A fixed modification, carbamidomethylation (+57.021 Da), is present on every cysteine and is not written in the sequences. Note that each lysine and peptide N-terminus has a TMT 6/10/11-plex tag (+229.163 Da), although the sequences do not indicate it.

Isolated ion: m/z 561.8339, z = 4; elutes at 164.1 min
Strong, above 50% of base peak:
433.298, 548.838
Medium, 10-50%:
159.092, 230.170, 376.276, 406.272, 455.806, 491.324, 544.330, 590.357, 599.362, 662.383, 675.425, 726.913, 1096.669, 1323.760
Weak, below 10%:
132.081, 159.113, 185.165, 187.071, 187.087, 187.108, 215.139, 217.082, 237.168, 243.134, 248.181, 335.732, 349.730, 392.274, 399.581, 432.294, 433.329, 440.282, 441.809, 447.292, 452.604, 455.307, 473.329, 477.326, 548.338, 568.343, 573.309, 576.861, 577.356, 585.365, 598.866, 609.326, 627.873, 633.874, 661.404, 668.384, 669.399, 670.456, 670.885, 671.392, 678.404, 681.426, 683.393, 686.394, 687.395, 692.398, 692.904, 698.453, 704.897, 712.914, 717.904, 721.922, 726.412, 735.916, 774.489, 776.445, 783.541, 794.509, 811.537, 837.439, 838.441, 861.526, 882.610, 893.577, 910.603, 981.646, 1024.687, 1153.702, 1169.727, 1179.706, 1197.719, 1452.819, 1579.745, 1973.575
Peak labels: [(376.276, "y1"), (433.298, "y2"), (675.425, "y4"), (774.489, "y5"), (861.526, "y6"), (585.365, "b3"), (698.453, "b4"), (349.730, "b4^2"), (811.537, "b5"), (406.272, "b5^2"), (910.603, "b6"), (455.806, "b6^2"), (981.646, "b7"), (491.324, "b7^2"), (1096.669, "b8"), (548.838, "b8^2"), (1197.719, "b9"), (599.362, "b9^2"), (692.398, "b10^2"), (735.916, "b11^2"), (544.330, "y3-H2O"), (440.282, "b2-NH3"), (568.343, "b3-NH3"), (681.426, "b4-NH3"), (794.509, "b5-NH3"), (893.577, "b6-NH3"), (447.292, "b6-NH3^2"), (1179.706, "b9-H2O"), (590.357, "b9-H2O^2"), (683.393, "b10-H2O^2"), (1452.819, "b11-H2O"), (726.913, "b11-H2O^2"), (776.445, "b12-H2O^2"), (670.456, "a4"), (783.541, "a5"), (882.610, "a6"), (1169.727, "a9"), (159.113, "int. SV-CO"), (187.071, "int. AD"), (187.108, "int. SV"), (215.139, "int. LE-CO"), (217.082, "int. DT"), (243.134, "int. LE"), (159.092, "imm W"), (230.170, "tag ion"), (692.904, "b10^2 13C")]
Ranking:
- RAQILVADTWSVLEGK	confident
Modified residues: only the fixed ones
Molecular formula: C96[13C]8H172N24[15N]2O28
Calculated mass: 2243.3043 Da
Error: +1.0 ppm
Cleavages seen: 12 of 15
Protein: Queuosine 5'-phosphate N-glycosylase/hydrolase (QNG1, Q5T6V5)
Position in protein: 208-223
Species: Homo sapiens
Order not fixed by the main ion series: R1-Q3, L13-E14

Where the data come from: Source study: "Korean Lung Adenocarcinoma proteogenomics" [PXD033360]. The sample derives from Homo sapiens. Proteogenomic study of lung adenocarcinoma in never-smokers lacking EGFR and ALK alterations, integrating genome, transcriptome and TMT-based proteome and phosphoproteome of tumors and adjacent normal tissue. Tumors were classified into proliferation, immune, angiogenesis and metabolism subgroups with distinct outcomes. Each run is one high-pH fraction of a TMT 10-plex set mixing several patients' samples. The sample: material: lung tissue; clinical group: never-smoker lung adenocarcinoma without EGFR or ALK alteration; extract: tryptic peptides, high-pH reversed-phase fraction, global proteome; fraction: 11. Protease used: trypsin. Spectra were recorded on Q Exactive using HCD fragmentation.